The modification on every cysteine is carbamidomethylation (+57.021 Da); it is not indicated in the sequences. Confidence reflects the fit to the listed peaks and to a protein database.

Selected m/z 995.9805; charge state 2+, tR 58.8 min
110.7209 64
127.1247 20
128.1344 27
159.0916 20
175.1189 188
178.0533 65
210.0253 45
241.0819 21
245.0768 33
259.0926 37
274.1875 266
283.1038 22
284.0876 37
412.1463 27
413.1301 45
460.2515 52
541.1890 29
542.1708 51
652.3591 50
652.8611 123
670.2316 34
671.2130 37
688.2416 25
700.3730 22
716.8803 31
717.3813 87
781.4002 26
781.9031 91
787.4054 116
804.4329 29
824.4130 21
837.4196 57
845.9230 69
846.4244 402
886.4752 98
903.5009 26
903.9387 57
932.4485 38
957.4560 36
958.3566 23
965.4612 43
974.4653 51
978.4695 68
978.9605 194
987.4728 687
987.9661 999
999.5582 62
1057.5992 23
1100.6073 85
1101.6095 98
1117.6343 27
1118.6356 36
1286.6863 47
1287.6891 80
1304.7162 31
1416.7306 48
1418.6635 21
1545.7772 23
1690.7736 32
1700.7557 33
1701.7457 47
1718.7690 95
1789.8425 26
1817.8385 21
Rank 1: QGDEEEWTIVSTRGEVR (confident, 99%)
Formula: C83H131N25O32
Intensity explained: 63%
Bonds covered: 10 of 16
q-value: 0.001
Protein: Titin (Ttn, A2ASS6)
Position in protein: 28996-29012
Organism: Mus musculus
Neutral mass: 1989.946 Da
Explained peaks:
159.0916 imm W
175.1189 y1
241.0819 int. EE-H2O
245.0768 int. DE
259.0926 int. EE
274.1875 y2
283.1038 b3-H2O
284.0876 b3-NH3
412.1463 b4-H2O
413.1301 b4-NH3
460.2515 y4
541.1890 b5-H2O
542.1708 b5-NH3
652.3591 y11 2+
670.2316 b6-H2O
671.2130 b6-NH3
688.2416 b6
700.3730 y6-NH3
716.8803 y12 2+
781.4002 y13 2+
787.4054 y7-NH3
804.4329 y7
845.9230 y14 2+
886.4752 y8-NH3
903.5009 y8
987.4728 precursor-NH3 2+
987.9661 precursor-NH3 2+ 13C
999.5582 y9-NH3
1100.6073 y10-NH3
1101.6095 y10-NH3 13C
1117.6343 y10
1118.6356 y10 13C
1286.6863 y11-NH3

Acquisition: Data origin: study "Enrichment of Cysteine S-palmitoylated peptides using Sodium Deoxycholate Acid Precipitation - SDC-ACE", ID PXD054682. Organisms in this study: Acyrthosiphon pisum and Mus musculus. Recorded for this sample: material: tissue membrane protein fraction (pooled TMT mix of six tissues); tmt channels: kidney, heart, brain, liver, brown adipose tissue, white adipose tissue (2 replicates each), tissue mixture; extract: SDC-ACE enriched de-palmitoylated peptides; method: TMTpro labelling, high pH RP fractionation, Orbitrap Exploris 480, HCD; fraction: high pH fraction 02. Digest: trypsin. Acquired with HCD fragmentation.